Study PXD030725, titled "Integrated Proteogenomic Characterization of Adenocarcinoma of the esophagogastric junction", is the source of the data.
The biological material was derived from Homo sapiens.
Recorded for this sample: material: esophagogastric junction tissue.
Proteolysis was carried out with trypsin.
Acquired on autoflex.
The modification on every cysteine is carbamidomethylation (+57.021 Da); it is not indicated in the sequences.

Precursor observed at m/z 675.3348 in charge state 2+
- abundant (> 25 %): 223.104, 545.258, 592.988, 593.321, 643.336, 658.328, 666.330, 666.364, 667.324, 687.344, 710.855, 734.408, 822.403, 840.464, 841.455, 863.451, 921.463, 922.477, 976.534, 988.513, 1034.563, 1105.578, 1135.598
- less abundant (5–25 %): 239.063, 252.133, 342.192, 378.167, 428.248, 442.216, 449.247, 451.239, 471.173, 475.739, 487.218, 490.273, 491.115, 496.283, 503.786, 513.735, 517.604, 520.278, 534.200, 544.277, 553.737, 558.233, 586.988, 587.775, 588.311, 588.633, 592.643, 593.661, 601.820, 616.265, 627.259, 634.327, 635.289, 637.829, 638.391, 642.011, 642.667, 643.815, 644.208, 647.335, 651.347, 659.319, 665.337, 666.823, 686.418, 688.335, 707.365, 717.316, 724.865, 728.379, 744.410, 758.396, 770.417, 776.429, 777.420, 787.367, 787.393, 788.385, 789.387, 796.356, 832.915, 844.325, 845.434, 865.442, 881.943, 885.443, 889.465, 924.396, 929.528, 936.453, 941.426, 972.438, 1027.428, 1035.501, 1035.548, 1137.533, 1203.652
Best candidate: M[Oxidation]PELETLEIMK (near certain, 99%)
Modified residues: oxidation on M1; Molecular formula: C58H100N12O20S2; Monoisotopic mass: 1348.6618 Da; Bonds covered: 7 of 10; From protein: Pyruvate dehydrogenase phosphatase regulatory subunit, mitochondrial (PDPR, Q8NCN5); Location: 343-353; Species: Homo sapiens
Ions assigned: 487.218 (b4) | 520.278 (y4) | 601.820 (y10++) | 616.265 (b5) | 643.336 (p-CH4SO++) | 666.330 (p-H2O++) | 666.823 (p-NH3++) | 667.324 (p-NH3++ 13C) | 717.316 (b6) | 734.408 (y6) | 845.434 (y7-H2O) | 863.451 (y7) | 941.426 (b8-H2O) | 976.534 (y8) | 1105.578 (y9)
Probable second peptide in the scan: TLTIVDTGIGMTK, 2+, precursor 675.37. Ions: 744.410 (b7) | 822.403 (y8) | 921.463 (y9) | 1135.598 (y11)